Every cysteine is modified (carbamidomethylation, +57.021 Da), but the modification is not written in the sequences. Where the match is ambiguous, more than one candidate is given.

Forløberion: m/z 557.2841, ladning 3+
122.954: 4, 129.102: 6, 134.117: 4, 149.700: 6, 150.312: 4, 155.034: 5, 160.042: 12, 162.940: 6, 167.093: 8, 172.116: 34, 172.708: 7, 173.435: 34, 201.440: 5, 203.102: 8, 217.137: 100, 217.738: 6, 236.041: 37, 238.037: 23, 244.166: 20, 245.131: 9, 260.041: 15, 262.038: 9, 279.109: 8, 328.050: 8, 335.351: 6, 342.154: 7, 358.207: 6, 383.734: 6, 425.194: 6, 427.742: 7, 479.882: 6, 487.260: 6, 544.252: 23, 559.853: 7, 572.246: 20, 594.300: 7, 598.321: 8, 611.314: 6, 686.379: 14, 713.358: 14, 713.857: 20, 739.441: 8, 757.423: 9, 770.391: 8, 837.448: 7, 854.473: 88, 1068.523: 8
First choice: MITEFGHPATINNPK
Confidence: 99%
Calculated monoisotopic mass: 1668.8294 Da
Precursor mass error: +0.7 ppm
Matched intensity: 48%
Cleavages seen: 7 of 14
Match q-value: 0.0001
Protein match: WD repeat-containing protein WRAP73 (Wrap73, Q9JM98)
Residues: 257-271
Protein's organism: Mus musculus
Observed mass: 1668.830 Da
Residues whose order the peaks leave open: M1-I2, T3-E4, F5-H7, T10-N12, P14-K15
Labelled peaks: 129.102: y1-H2O, 217.137: a2, 244.166: y2, 245.131: b2, 342.154: internal-FGH, 358.207: y3, 427.742: y8++, 487.260: y9-H2O++, 598.321: y11++, 611.314: internal-PATINN, 686.379: y6, 713.358: y13++, 713.857: y13++ isotope, 757.423: y7, 837.448: y8-NH3, 854.473: y8

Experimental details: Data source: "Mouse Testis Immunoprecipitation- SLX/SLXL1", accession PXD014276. Source species: Mus musculus. Experimental condition: material: testis lysate; treatment: SLX/SLXL1 antibody immunoprecipitation. Protein digestion was performed with trypsin. Fragmented using HCD.